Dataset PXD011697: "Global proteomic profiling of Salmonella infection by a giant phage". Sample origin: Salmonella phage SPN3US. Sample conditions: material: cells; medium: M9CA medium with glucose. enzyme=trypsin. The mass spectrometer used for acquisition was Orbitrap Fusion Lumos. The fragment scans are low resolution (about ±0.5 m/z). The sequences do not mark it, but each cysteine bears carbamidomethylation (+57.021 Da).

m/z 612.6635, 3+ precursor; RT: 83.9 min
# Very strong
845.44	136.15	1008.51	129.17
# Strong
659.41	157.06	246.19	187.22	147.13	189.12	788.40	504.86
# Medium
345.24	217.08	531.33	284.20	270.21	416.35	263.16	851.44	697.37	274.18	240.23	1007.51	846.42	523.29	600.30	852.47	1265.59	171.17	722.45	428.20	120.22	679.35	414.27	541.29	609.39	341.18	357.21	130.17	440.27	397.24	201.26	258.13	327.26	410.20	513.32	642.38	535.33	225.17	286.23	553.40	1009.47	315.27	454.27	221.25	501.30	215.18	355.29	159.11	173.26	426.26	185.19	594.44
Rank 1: GVLSTIGSIYGEQDAVVK
Certainty: 0.99
PTMs: none
Formula: C81H134N20O28
Bond coverage: 13 of 17
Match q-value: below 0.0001
Protein: Uncharacterized protein (SPN3US_0054, G5DEE7)
Position in protein: 221-238
Precursor neutral mass: 1834.969 Da
Stretches of unproven order: G1-V2, T5-I6, G7-I9
Assigned peaks: 147.13 -> y1, 246.19 -> y2, 345.24 -> y3, 173.26 -> y3++, 416.35 -> y4, 531.33 -> y5, 659.41 -> y6, 788.40 -> y7, 845.44 -> y8, 1008.51 -> y9, 504.86 -> y9++, 1265.59 -> y12, 157.06 -> b2, 270.21 -> b3, 357.21 -> b4, 327.26 -> y3-H2O, 513.32 -> y5-H2O, 642.38 -> y6-NH3, 440.27 -> b5-H2O, 697.37 -> b8-H2O, 129.17 -> a2 or y1-H2O, 136.15 -> Imm-Y, 846.42 -> y8 isotope, 1009.47 -> y9 isotope